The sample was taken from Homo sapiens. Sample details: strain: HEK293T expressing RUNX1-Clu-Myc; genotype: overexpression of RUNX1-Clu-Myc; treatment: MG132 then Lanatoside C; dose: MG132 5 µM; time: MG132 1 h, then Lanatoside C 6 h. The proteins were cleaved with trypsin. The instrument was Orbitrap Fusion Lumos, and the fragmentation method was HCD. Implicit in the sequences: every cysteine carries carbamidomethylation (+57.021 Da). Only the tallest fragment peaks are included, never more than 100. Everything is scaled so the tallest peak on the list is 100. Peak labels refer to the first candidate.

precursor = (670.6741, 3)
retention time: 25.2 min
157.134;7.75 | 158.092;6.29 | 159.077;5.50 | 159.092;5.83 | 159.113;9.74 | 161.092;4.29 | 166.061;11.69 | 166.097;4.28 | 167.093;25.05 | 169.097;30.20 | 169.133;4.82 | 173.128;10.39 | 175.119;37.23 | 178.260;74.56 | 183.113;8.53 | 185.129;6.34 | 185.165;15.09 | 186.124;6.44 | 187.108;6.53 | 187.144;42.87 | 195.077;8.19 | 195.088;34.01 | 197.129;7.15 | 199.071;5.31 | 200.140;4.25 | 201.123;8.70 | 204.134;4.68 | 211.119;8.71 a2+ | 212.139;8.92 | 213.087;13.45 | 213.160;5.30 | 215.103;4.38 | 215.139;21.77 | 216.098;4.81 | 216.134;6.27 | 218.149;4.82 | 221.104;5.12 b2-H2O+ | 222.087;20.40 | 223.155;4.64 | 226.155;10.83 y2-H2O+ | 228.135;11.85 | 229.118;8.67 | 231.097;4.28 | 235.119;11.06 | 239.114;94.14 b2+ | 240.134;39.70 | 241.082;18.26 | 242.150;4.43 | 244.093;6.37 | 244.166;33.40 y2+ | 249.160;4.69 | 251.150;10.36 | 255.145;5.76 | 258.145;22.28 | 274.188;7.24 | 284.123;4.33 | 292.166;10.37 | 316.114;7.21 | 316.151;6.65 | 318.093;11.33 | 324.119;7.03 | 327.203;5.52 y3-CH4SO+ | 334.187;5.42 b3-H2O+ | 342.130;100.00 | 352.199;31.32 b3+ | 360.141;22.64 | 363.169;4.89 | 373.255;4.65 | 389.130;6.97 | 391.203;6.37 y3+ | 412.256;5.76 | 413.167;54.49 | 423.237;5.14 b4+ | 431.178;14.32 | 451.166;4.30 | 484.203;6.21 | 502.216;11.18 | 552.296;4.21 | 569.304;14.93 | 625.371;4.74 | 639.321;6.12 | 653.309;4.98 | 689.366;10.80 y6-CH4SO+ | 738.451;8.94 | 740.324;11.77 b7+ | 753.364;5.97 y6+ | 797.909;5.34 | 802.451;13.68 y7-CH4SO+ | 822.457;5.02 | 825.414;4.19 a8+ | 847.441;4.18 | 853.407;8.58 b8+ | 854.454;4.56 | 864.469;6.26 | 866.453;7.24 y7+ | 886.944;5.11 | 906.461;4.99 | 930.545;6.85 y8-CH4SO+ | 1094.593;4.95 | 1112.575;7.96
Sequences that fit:
1. THLASDDLYKLSM[Oxidation]KM[Oxidation]PK (99%)
Formula: C87H144N22O28S2 | Intensity explained: 21% | Cleavages seen: 9 of 16 | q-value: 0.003 | Species: Homo sapiens